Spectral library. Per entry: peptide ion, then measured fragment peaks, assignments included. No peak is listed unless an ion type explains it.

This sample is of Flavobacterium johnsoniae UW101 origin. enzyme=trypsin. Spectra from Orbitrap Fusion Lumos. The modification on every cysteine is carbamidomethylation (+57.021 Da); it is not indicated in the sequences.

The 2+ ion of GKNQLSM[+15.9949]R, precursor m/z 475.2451
169.096 : 12 [b2-NH3+];
175.118 : 15 [y1+];
186.123 : 63 [b2+];
283.139 : 15 [b3-NH3+];
300.166 : 11 [b3+];
345.187 : 16 [y3-CH4SO+];
356.191 : 7 [int. NQL];
409.185 : 26 [y3+];
443.245 : 20 [precursor-CH4SO++];
458.270 : 26 [y4-CH4SO+];
466.733 : 9 [precursor-NH3++];
522.269 : 25 [y4+];
586.328 : 39 [y5-CH4SO+];
650.324 : 22 [y5+];
700.370 : 100 [y6-CH4SO+];
747.337 : 8 [y6-NH3+];
764.367 : 44 [y6+]
Estimated probability: 0.99

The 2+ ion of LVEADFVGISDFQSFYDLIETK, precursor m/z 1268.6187
185.164 : 86 [a2+];
201.122 : 15 [int. IS];
213.159 : 100 [b2+];
219.148 : 21 [int. FV-CO];
229.117 : 25 [int. VE];
235.106 : 20 [int. SF];
247.143 : 27 [int. FV];
248.159 : 44 [y2+];
263.101 : 29 [int. DF];
276.133 : 15 [int. FQ];
298.102 : 40 [int. EAD-H2O];
300.154 : 27 [int. VEA];
316.112 : 56 [int. EAD];
334.139 : 47 [int. ADF];
342.201 : 52 [b3+];
359.191 : 86 [y3-H2O+];
362.168 : 29 [int. DFV];
377.202 : 43 [y3+];
392.181 : 15 [int. YDL];
398.168 : 19 [int. SFY];
413.236 : 15 [b4+];
415.181 : 38 [int. VEAD];
417.249 : 14 [int. FVGI];
419.190 : 14 [int. DFVG];
426.164 : 40 [int. FYD];
433.206 : 16 [int. ADFV];
463.182 : 16 [int. EADF];
490.283 : 43 [y4+];
513.196 : 21 [int. SFYD];
528.265 : 44 [b5+];
603.368 : 59 [y5+];
647.339 : 25 [a6+];
675.333 : 42 [b6+];
718.394 : 53 [y6+];
881.458 : 45 [y7+];
1028.522 : 28 [y8+];
1115.555 : 43 [y9+];
1592.731 : 43 [y13+];
1762.840 : 33 [y15+];
1763.840 : 39 [y15+ isotope]
Estimated probability: 0.99

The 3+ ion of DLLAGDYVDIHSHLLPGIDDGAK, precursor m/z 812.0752
157.133 : 9 [int. LA-CO];
185.128 : 6 [int. LA];
201.122 : 100 [a2+];
218.149 : 6 [y2+];
229.117 : 72 [b2+];
244.092 : 8 [int. AGD];
251.149 : 4 [int. IH];
275.170 : 22 [y3+];
336.118 : 4 [int. GDY];
338.181 : 5 [int. IHS];
342.201 : 27 [b3+];
357.175 : 4 [int. LAGD];
366.175 : 5 [int. DIH];
378.165 : 5 [int. DYV];
383.190 : 9 [int. PGID];
390.197 : 16 [y4+];
413.237 : 4 [b4+];
451.263 : 4 [int. SHLL];
498.217 : 13 [int. PGIDD];
505.223 : 12 [y5+];
675.326 : 7 [y7+];
680.352 : 4 [y13++];
736.895 : 6 [y14++];
754.367 : 9 [y8-H2O+];
772.378 : 93 [y8+];
794.406 : 4 [y15++];
885.462 : 22 [y9+];
925.470 : 9 [y17++];
998.546 : 12 [y10+];
1011.490 : 14 [y19++];
1047.011 : 14 [y20++];
1135.600 : 15 [y11+];
1222.628 : 20 [y12+];
1359.688 : 12 [y13+];
1472.775 : 5 [y14+]
Estimated probability: 0.99

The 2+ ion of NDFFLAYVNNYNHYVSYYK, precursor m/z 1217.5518
202.081 : 4 [a2+];
230.076 : 36 [b2+];
233.163 : 4 [int. FL-CO];
235.106 : 4 [int. AY];
261.158 : 5 [int. FL];
263.101 : 5 [int. DF];
267.147 : 6 [int. FF-CO];
295.142 : 12 [int. FF];
310.175 : 16 [y2+];
332.195 : 6 [int. FLA];
349.148 : 7 [a3+];
359.133 : 6 [b3-H2O+];
360.117 : 8 [b3-NH3+];
377.143 : 100 [b3+];
408.226 : 5 [int. FFL];
410.169 : 8 [int. DFF];
415.170 : 6 [int. YNH];
473.236 : 6 [y3+];
496.216 : 6 [a4+];
507.184 : 7 [b4-NH3+];
524.210 : 19 [b4+];
560.267 : 17 [y4+];
620.268 : 4 [b5-NH3+];
637.294 : 6 [b5+];
659.333 : 8 [y5+];
691.303 : 5 [b6-NH3+];
708.327 : 6 [b6+];
822.397 : 10 [y6+];
959.452 : 12 [y7+];
1073.489 : 9 [y8+];
1236.545 : 10 [y9+];
1350.593 : 6 [y10+];
1447.610 : 5 [y11-NH3+];
1464.634 : 13 [y11+];
1546.680 : 4 [y12-NH3+];
1563.699 : 9 [y12+];
1726.761 : 9 [y13+];
1797.795 : 8 [y14+]
Estimated probability: 0.99